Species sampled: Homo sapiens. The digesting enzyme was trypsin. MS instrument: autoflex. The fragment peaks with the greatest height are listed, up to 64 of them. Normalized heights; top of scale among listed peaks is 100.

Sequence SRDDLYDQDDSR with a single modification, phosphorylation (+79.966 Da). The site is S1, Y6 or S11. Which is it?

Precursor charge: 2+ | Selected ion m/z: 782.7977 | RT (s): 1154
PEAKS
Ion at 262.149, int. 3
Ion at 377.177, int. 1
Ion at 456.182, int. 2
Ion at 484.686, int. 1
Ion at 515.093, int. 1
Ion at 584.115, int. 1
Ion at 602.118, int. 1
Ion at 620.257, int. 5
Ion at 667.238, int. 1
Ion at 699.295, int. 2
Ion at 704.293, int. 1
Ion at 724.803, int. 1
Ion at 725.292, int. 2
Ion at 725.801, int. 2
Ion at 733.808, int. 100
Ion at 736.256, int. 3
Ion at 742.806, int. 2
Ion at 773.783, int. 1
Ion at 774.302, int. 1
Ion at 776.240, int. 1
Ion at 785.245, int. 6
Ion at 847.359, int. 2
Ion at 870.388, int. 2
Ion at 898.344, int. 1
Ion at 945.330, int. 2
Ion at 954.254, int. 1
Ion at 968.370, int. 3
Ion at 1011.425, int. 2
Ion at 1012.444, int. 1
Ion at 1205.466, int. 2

The modification must be on S1, not on Y6, to fit y(11)(2+) at 699.295, y(7) at 898.344 and y(8) at 1011.425. S1 accounts for y(2) at 262.149, y(5) at 620.257 and b(7) at 945.330, which S11 cannot do. Site = S1; peptide = S[Phospho]RDDLYDQDDSR.

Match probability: 0.99
Peak identities: 733.81 prec-H3PO4(2+) | 620.26 y(5) | 262.15 y(2) | 1205.47 b(10)-H3PO4 | 945.33 b(7) | 1011.43 y(8) | 699.30 y(11)(2+) | 456.18 b(4)-H3PO4 | 847.36 b(7)-H3PO4 | 773.78 prec-H2O(2+) | 898.34 y(7) | 377.18 y(3) | 667.24 b(5)